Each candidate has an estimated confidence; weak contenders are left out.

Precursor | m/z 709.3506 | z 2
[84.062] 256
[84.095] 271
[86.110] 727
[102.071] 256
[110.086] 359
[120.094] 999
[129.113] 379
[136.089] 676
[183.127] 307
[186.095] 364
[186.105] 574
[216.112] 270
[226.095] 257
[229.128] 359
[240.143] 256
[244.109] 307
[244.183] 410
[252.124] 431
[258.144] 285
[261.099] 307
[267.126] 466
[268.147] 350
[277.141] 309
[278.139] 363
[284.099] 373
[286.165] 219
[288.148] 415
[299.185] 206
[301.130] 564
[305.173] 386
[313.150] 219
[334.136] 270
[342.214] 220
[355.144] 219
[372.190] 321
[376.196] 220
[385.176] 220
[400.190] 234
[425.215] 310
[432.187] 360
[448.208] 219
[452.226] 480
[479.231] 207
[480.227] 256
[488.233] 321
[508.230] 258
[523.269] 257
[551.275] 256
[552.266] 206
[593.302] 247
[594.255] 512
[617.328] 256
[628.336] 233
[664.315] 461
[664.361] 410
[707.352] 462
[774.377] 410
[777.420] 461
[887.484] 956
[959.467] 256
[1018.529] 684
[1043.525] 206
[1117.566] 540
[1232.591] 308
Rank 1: NADVMLFSAFFR, 90%
Intensity explained: 20%
Bonds covered: 5 of 11
Protein's organism: Helicobacter pylori
Observed mass: 1416.687 Da
Order not shown by the fragments: N1-A2, F7-R12
Annotated peaks: 774.377 -> y6+; 887.484 -> y7+; 1018.529 -> y8+; 1117.566 -> y9+; 1232.591 -> y10+; 400.190 -> b4+; 452.226 -> y3-NH3+; 523.269 -> y4-NH3+; 372.190 -> a4+; 129.113 -> Imm-R

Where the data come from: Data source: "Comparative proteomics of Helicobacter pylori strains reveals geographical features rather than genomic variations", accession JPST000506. Sample details: organism: Helicobacter pylori. Digest: trypsin.